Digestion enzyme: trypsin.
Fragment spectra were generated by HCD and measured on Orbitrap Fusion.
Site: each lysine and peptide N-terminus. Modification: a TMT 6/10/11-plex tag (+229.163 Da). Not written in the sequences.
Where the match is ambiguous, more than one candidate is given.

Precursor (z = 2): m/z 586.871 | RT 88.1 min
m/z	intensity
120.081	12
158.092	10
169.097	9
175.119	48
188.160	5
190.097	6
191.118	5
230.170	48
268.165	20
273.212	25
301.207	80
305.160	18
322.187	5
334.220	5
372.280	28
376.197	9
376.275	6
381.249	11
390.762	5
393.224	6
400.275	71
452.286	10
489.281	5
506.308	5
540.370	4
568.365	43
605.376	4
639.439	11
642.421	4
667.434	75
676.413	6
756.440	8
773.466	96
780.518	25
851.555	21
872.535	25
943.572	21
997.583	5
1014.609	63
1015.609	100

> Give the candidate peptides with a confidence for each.
AVPAVLAFR (confident, 99%)

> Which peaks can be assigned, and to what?
120.081 is immonium F, 158.092 is y1-NH3, 169.097 is internal PA, 175.119 is y1, 230.170 is tag ion, 268.165 is internal VPA, 273.212 is a1, 301.207 is b1, 305.160 is y2-NH3, 322.187 is y2, 372.280 is a2, 376.197 is y3-NH3, 381.249 is internal PAVL, 393.224 is y3, 400.275 is b2, 452.286 is internal PAVLA, 489.281 is y4-NH3, 506.308 is y4, 540.370 is a4, 568.365 is b4, 605.376 is y5, 639.439 is a5, 667.434 is b5, 676.413 is y6, 756.440 is y7-NH3, 773.466 is y7, 780.518 is b6, 851.555 is b7, 872.535 is y8